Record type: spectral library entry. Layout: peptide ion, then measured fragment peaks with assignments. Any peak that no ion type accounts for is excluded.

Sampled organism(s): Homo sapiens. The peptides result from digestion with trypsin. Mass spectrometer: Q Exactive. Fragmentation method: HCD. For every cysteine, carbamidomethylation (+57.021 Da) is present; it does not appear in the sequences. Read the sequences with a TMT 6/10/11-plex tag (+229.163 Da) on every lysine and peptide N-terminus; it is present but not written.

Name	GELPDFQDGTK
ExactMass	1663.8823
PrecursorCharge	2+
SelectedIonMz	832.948
m/z          INTENSITY %  assignment
--------------------------------------
185.091      6            PD-CO internal
213.086      5            PD internal
230.170      69           tag ion
287.191      5            b1
376.275      36           y1
388.239      28           a2
416.234      100          b2
501.323      23           a3
529.318      48           b3
534.345      76           y3
603.240      5            PDFQD internal
649.370      6            y4
741.397      42           b5
777.434      5            y5
924.496      20           y6
1016.520     7            b7
1131.551     25           b8
1136.578     32           y8
Confidence: confident

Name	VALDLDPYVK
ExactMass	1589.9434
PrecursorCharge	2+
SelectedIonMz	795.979
m/z          INTENSITY %  assignment
--------------------------------------
136.076      4            imm. Y
201.123      1            LD-CO internal
229.118      1            LD internal
230.170      78           tag ion
233.129      4            PY-CO internal
261.123      5            PY internal
300.155      3            ALD internal
301.244      24           a1
329.239      33           b1
344.146      1            DLD internal
359.249      1            y1-NH3
360.192      2            PYV internal
372.282      6            a2
376.276      46           y1
400.276      34           b2
475.345      22           y2
485.365      4            a3
513.360      11           b3
628.387      49           b4
638.405      6            y3
713.474      1            a5
735.461      100          y4
741.471      10           b5
838.490      1            b6-H2O
850.490      7            y5
856.499      65           b6
953.550      1            b7
963.571      4            y6
1078.594     1            y7
1088.617     2            a8
1116.610     5            b8
1191.686     3            y8
1215.677     1            b9
1262.725     5            y9
Confidence: confident

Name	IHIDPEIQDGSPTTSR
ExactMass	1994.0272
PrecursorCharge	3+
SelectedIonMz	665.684
m/z          INTENSITY %  assignment
--------------------------------------
171.113      2            PT-CO internal
175.119      15           y1
181.097      5            PT-H2O internal
185.092      6            SP internal
199.108      25           PT internal
213.087      7            DP internal
227.103      40           PE internal
230.170      47           tag ion
240.660      12           b2++
244.093      3            QD internal
262.151      5            y2
281.153      6            y5++
315.260      15           a1
340.186      8            PEI internal
342.129      11           DPE internal
343.254      36           b1
346.172      2            y3-NH3
354.716      94           b4++
363.198      5            y3
366.177      11           HID internal
403.242      12           b5++
452.318      8            a2
464.248      3            y4
465.717      6            y9-H2O++
467.764      31           b6++
480.313      84           b2
544.272      8            y5-NH3
561.299      29           y5
565.404      3            a3
593.398      22           b3
648.332      6            y6
687.342      8            y7-H2O
688.332      2            y7-NH3
705.353      70           y7
708.424      100          b4
802.368      3            y8-H2O
803.357      3            y8-NH3
820.380      41           y8
906.524      6            a6
930.425      6            y9-H2O
931.411      21           y9-NH3
934.520      19           b6
948.440      34           y9
1061.522     17           y10
1287.618     5            y12
Confidence: confident

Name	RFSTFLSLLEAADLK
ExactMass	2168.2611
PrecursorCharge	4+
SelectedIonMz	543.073
m/z          INTENSITY %  assignment
--------------------------------------
120.081      3            imm. F
143.082      2            AA internal
187.071      2            AD internal
201.124      13           LS internal
230.170      21           tag ion
243.134      7            LE internal
258.108      4            AAD internal
359.249      2            y1-NH3
361.212      2            b4++
376.276      100          y1
434.748      13           b5++
489.360      59           y2
491.290      25           b6++
525.800      50           b7-H2O++
534.806      84           b7++
582.343      34           b8-H2O++
586.378      2            y3-H2O
591.348      76           b8++
603.343      2            b3-NH3
604.388      43           y3
647.889      25           b9++
657.415      4            y4-H2O
675.425      17           y4
712.411      27           b10++
721.419      2            b4
746.459      6            y5
747.930      4            b11++
840.491      2            a5
840.962      2            b13++
851.461      3            b5-NH3
868.492      6            b5
953.578      4            a6
981.575      8            b6
1040.606     5            a7
1050.595     14           b7-H2O
1068.604     20           b7
1153.695     12           a8
1181.690     13           b8
Confidence: confident

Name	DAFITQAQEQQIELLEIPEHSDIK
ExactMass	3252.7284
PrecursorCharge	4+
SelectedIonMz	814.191
m/z          INTENSITY %  assignment
--------------------------------------
120.081      6            imm. F
197.129      10           IT-H2O internal
200.103      11           QA internal
212.104      9            TQ-H2O internal
215.139      12           IT internal
227.176      6            LL internal
230.114      16           TQ internal
230.170      19           tag ion
240.098      26           QE-H2O internal
243.134      40           IE internal
257.125      10           QQ internal
258.109      14           QE internal
329.146      6            AQE internal
338.208      7            IEL-H2O internal
345.198      14           b1
353.182      9            QIE-H2O internal
356.219      25           IEL internal
364.162      6            PEH internal
368.157      12           QEQ-H2O internal
371.193      6            QIE internal
376.276      31           y1
386.167      8            QEQ internal
388.239      6            a2
405.738      8            y5-H2O++
414.743      23           y5++
416.235      26           b2
485.261      12           ELLE internal
489.361      42           y2
518.786      9            y7-H2O++
527.791      32           y7++
535.310      12           a3
563.304      100          b3
566.222      10           PEHSD internal
584.333      11           y8++
604.388      18           y3
648.393      10           a4
676.388      80           b4
679.307      7            PEHSDI internal
691.421      39           y4
759.425      21           b5-H2O
777.436      28           b5
828.479      20           y5
887.485      9            b6-H2O
905.495      33           b6
976.532      25           b7
1036.565     6            y7-H2O
1054.575     98           y7
1104.592     12           b8
1167.658     12           y8
1233.633     10           b9
1296.702     9            y9
Confidence: confident

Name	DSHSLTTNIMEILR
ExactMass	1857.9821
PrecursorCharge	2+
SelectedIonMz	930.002
m/z          INTENSITY %  assignment
--------------------------------------
158.093      10           y1-NH3
175.119      68           y1
225.099      26           SH internal
230.171      63           tag ion
271.177      22           y2-NH3
288.203      19           y2
345.198      100          b1
374.175      10           IME internal
401.288      37           y3
404.235      38           a2
432.230      70           b2
477.249      13           b7-H2O++
534.270      44           b8-H2O++
541.294      48           a3
543.276      66           b8++
569.290      59           b3
590.814      12           b9-H2O++
599.818      54           b9++
628.327      14           a4
638.311      20           b4-H2O
656.322      52           b4
661.372      11           y5
729.860      14           b11++
741.407      13           a5
751.397      10           b5-H2O
769.407      34           b5
774.456      12           y6
852.442      12           b6-H2O
870.452      10           b6
888.500      15           y7
920.996      29           p-H2O++
989.549      26           y8
1085.546     30           b8
1090.595     43           y9
1198.626     13           b9
1203.677     31           y10
1290.711     71           y11
1329.668     12           b10
1427.772     31           y12
1458.718     13           b11
1514.803     66           y13
Confidence: confident